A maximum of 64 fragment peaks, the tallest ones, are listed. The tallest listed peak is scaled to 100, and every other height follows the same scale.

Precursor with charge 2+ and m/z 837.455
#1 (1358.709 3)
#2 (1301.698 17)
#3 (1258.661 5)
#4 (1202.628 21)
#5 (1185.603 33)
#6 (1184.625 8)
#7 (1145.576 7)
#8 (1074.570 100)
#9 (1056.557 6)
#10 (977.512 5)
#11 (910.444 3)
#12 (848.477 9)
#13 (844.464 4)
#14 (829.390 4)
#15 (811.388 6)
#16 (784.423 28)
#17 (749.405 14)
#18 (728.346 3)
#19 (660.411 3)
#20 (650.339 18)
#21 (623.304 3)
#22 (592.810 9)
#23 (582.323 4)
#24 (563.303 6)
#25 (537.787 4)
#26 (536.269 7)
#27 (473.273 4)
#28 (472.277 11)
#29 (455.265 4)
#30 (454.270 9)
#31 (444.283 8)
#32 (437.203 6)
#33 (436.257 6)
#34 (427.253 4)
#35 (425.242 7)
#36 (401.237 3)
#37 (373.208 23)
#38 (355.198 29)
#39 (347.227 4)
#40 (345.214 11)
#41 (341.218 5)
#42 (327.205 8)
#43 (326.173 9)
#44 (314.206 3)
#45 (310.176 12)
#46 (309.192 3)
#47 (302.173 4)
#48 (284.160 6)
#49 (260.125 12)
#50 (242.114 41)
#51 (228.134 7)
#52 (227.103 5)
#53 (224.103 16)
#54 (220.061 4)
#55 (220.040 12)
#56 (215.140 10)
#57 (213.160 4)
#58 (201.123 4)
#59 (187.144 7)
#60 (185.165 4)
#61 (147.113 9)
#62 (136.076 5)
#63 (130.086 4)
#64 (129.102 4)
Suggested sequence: ASTLVQPEVVSSETVK, 0.99
Modifications: none; Formula: C72H124N18O27; Intensity explained: 75%; Cleavages seen: 11 of 15; Taxon: Drosophila melanogaster; Termini: one end was not made by the enzyme; Stretches of unproven order: A1-T3, S12-E13, T14-V15
Assignments: y(10) = 1074.570, b(3)-18 = 242.114, y(11)-17 = 1185.603, b(4)-18 = 355.198, b(4) = 373.208, y(11) = 1202.628, y(6) = 650.339, y(12) = 1301.698, y(7) = 749.405, b(3) = 260.125, b(5) = 472.277, a(4) = 345.214, int TL = 215.140, y(11)-18(2+) = 592.810, y(1) = 147.113, b(5)-18 = 454.270, int PEV = 326.173, y(8) = 848.477, y(11)-18 = 1184.625, a(5) = 444.283, int TL-28 = 187.144, int VQ = 228.134, int PEVV = 425.242, int STL-18 = 284.160, y(5) = 563.303, y(10)-18 = 1056.557, y(9) = 977.512, int LVQ = 341.218, int PE = 227.103, int LV-28 = 185.165, b(6)-18 = 582.323, y(1)-17 = 130.086, int LV = 213.160, y(3) = 347.227, int TV = 201.123, y(10)(2+) = 537.787, int STL = 302.173, y(1)-18 = 129.102, int STLV = 401.237, int TLV = 314.206

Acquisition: Sample origin: Drosophila melanogaster. Peptides were produced with trypsin as the protease. These are HCD spectra acquired on Q Exactive HF.